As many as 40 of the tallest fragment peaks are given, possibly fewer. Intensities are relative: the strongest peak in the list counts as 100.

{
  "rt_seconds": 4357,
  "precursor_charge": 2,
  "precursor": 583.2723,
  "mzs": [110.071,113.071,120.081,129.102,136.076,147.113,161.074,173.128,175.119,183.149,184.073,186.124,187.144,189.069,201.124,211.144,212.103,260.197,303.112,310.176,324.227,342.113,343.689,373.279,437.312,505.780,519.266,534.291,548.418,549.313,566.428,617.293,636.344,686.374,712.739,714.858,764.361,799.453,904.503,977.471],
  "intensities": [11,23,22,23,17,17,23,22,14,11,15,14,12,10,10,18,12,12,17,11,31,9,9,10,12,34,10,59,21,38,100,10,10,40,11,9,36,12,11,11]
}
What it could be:
  GMNVFSGYYK - high, 99%
Modifications: none
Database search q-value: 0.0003
Protein: Long-chain acyl-CoA synthetases (AMP-forming) (A0A0F7SMZ3)
Location: 526-535
Protein's organism: Phaffia rhodozyma
Measured neutral mass: 1164.530 Da
Order not fixed by the main ion series: G1-M2, S6-Y8
Assignments:
mz,ion
120.081,imm. F
129.102,y1-H2O
136.076,imm. Y
147.113,y1
161.074,a2
189.069,b2
303.112,b3
310.176,y2
617.293,y5
764.361,y6
977.471,y8

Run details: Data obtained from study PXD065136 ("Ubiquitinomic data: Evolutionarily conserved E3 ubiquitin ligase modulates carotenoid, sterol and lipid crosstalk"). Sample origin: Phaffia rhodozyma. Proteins were extracted from 12 h cultures in urea buffer, alkylated with iodoacetamide, digested with trypsin and desalted on C18. K-ε-GG peptides were enriched by antibody. Analysis used nanoLC C18 on a Q Exactive HF-X in positive mode, DDA top20 with HCD. Experimental condition: strain: CBS 6938; material: cells; time: 12 h culture; extract: K-ε-GG ubiquitin remnant peptide enrichment. Proteolytic enzyme: trypsin. MS instrument: Q Exactive HF-X | fragmentation: HCD.